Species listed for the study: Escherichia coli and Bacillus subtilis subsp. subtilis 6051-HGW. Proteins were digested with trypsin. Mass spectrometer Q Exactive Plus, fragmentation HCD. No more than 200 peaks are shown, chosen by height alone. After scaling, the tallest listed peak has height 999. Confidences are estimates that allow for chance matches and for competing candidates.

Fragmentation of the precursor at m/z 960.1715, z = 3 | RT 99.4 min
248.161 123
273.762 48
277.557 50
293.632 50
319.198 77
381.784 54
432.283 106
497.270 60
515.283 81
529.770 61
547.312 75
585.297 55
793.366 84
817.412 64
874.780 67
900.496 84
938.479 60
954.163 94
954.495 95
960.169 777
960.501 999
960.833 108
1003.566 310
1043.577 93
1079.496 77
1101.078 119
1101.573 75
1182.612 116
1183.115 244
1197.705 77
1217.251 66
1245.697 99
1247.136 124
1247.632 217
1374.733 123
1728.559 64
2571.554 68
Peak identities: y2 +TK at 248.161 | y3 +A at 319.198 | y4 +L at 432.283 | y5 +D at 547.312 | y9 at 1003.566 | y11 +EL at 1245.697 | y12 +E at 1374.733 | y16++ at 900.496 | y19++ +TNA at 1043.577 | y20++ +D at 1101.078 | y21++ +Y at 1182.612 | y22++ +E at 1247.136 | b5 at 515.283 | b7 +YD at 793.366 | b10 +TNA at 1079.496 | b15++ at 817.412 | b17++ +EL at 938.479 | b5-H2O at 497.270 | precursor-H2O+++ at 954.163 | precursor+++ at 960.169 | precursor-H2O+++ 13C at 954.495 | precursor+++ 13C at 960.501 | precursor+++ 13C2 at 960.833 | y20++ 13C at 1101.573 | y21++ 13C at 1183.115 | y22++ 13C at 1247.632
Match: ASVKEYDTNAPISKEELTELLDLATK
Probability: 0.90
Explained intensity: 87%; Bond coverage: 12 of 25; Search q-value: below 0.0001; Protein: Putative NAD(P)H nitroreductase YodC (yodC, P81102); Position in protein: 12-37; Species: Bacillus subtilis